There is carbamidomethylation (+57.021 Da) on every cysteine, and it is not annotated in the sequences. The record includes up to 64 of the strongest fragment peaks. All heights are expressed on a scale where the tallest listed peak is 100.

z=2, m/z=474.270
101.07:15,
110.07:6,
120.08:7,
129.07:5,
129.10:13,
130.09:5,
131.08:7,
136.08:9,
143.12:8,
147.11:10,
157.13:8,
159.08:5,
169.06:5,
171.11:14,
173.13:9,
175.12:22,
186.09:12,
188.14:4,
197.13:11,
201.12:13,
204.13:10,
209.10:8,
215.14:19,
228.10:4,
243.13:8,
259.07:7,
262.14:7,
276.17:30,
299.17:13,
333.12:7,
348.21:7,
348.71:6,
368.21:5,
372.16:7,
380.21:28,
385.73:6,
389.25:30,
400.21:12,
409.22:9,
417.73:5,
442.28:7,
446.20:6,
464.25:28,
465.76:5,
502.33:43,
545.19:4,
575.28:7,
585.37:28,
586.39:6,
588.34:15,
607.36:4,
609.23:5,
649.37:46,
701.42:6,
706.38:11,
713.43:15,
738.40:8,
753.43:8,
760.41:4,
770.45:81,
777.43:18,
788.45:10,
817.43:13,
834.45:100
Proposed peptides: {"IGQM(+15.99)LLTR": "99%"}
Modified residues: oxidation on M4
Molecular formula: C40H74N12O12S
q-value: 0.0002
Fragment annotation: 101.07 (immonium Q), 143.12 (a2), 171.11 (b2), 175.12 (y1), 186.09 (internal-GQ), 197.13 (internal-LT-H2O), 215.14 (internal-LT), 276.17 (y2), 299.17 (b3), 333.12 (internal-GQM(+15.99)), 380.21 (y6-H2O^2), 385.73 (y7-CH4SO^2), 389.25 (y3), 409.22 (y7-NH3^2), 417.73 (y7^2), 465.76 (prec-NH3^2), 502.33 (y4), 585.37 (y5-CH4SO), 649.37 (y5), 713.43 (y6-CH4SO), 760.41 (y6-NH3), 770.45 (y7-CH4SO), 777.43 (y6), 817.43 (y7-NH3), 834.45 (y7)

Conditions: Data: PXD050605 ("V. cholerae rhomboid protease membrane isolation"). The sample originates from Vibrio cholerae O1 biovar El Tor str. N16961. Sample conditions: strain: N16961; material: membrane fraction; fraction: gel band 10. The digestion used trypsin. Mass spectrometer used: Orbitrap Fusion Lumos.